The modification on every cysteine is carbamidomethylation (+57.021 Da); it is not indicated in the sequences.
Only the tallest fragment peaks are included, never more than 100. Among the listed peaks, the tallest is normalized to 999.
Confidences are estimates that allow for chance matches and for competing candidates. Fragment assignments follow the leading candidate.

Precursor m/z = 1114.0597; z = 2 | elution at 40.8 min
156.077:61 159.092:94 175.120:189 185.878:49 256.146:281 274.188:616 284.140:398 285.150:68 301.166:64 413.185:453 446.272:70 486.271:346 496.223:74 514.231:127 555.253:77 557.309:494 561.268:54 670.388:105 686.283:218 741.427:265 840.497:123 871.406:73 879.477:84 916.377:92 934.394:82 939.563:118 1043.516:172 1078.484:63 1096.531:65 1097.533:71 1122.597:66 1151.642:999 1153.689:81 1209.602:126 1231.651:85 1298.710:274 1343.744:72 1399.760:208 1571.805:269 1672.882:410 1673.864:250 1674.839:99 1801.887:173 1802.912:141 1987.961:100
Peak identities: imm. W (159.092), y1 (175.120), int PW-CO (256.146), y2 (274.188), int PW (284.140), int PWE (413.185), y4 (486.271), int PWET (514.231), b5 (555.253), y5 (557.309), y6 (670.388), int PWETGD (686.283), y7 (741.427), y8 (840.497), y9 (939.563), y11 (1151.642), y12 (1298.710), y13 (1399.760), y15 (1571.805), y16 (1672.882), y17 (1801.887), y18 (1987.961)
What it could be:
1) AAPWETGDTFPDVVAIAPDVR - 0.99
PTMs: none; Elemental formula: C101H151N25O32; Theoretical neutral mass: 2226.0957 Da; Bond coverage: 15 of 20; Measured neutral mass: 2226.105 Da; Order taken from the database: A1-P3, G7-D8, P11-D12, P18-D19

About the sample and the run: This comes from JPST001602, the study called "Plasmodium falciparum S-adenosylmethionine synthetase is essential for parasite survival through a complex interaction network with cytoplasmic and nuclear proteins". The sample: organism: Plasmodium falciparum; strain: NF54; extract: streptavidin pull-down of biotinylated proteins; method: nanoLC-MS/MS Orbitrap Exploris 480 DDA positive mode. Enzymatic digestion was performed using trypsin. The fragmentation method was HCD.